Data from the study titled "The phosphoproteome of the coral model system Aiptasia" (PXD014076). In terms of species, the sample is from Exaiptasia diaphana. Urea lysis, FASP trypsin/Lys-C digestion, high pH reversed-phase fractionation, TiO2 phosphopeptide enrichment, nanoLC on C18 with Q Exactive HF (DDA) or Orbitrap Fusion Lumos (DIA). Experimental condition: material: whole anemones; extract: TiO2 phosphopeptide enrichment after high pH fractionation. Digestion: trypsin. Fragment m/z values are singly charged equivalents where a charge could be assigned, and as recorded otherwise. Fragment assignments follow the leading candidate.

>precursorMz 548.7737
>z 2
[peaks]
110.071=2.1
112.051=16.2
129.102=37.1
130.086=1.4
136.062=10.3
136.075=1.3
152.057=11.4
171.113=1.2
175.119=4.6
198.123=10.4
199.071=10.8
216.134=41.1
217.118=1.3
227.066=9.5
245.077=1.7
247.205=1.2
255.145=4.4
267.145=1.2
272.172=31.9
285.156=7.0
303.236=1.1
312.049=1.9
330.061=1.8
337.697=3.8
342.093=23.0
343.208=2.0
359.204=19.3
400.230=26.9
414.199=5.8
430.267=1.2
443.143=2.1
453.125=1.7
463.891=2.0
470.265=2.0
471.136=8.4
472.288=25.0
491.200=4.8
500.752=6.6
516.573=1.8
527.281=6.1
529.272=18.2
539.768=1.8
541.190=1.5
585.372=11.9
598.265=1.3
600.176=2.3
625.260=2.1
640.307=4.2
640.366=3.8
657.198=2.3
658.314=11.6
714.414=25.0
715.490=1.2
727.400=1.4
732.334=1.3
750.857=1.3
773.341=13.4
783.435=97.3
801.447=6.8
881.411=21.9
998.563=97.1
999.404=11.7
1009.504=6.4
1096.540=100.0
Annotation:
mz,ion
175.119,y1
198.123,b2-H2O
216.134,b2
255.145,y2-NH3
272.172,y2
285.156,b3-H3PO4
359.204,y3
414.199,b4-H3PO4
472.288,y4
527.281,b5-H3PO4
539.768,precursor-H2O(2+)
585.372,y5
625.260,b5
640.366,b6-H3PO4
714.414,y6
727.400,b7-H3PO4
783.435,y7-H3PO4
881.411,y7
1009.504,y8
1096.540,precursor
Candidate sequences:
- SKS(+79.97)EILSPR - secure
Mods: phosphorylation on S3
Elemental formula: C43H78N13O18P
Calculated monoisotopic mass: 1095.5325 Da
Error: +0.3 ppm
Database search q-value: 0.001
Observed mass: 1095.533 Da
Order not shown by the fragments: none